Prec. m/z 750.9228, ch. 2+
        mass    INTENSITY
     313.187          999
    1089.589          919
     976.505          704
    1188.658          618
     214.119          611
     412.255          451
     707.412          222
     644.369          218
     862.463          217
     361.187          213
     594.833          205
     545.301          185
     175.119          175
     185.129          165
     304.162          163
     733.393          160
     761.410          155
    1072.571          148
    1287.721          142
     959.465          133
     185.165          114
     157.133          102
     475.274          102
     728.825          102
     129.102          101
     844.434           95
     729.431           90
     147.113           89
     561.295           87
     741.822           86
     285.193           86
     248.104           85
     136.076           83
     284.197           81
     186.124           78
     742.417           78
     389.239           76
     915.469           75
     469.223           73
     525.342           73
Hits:
* (carb)-GIVVLNTSLKEER (confidence 90%)
Mods: carbamylation on the N-terminus
Matched intensity: 73%
Backbone bonds with an ion: 9 of 12
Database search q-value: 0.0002
Precursor neutral mass: 1499.831 Da
Order not fixed by the main ion series: G1-I2, S8-L9, K10-E11
Explained peaks:
175.119 y1
186.124 a2
214.119 b2
285.193 a3
304.162 y2
313.187 b3
412.255 b4
525.342 b5
545.301 y9++
561.295 y4
594.833 y10++
644.369 y11++
761.410 y6
862.463 y7
976.505 y8
1072.571 y9-NH3
1089.589 y9
1188.658 y10
1287.721 y11

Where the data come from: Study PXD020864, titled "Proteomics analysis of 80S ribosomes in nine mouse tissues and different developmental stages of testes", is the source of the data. Sample species: Mus musculus. Sample conditions: material: kidney; time: adult; extract: 80S ribosome (monosome) proteins. Protease used: trypsin. Spectra from Orbitrap Fusion Lumos, fragmentation method HCD.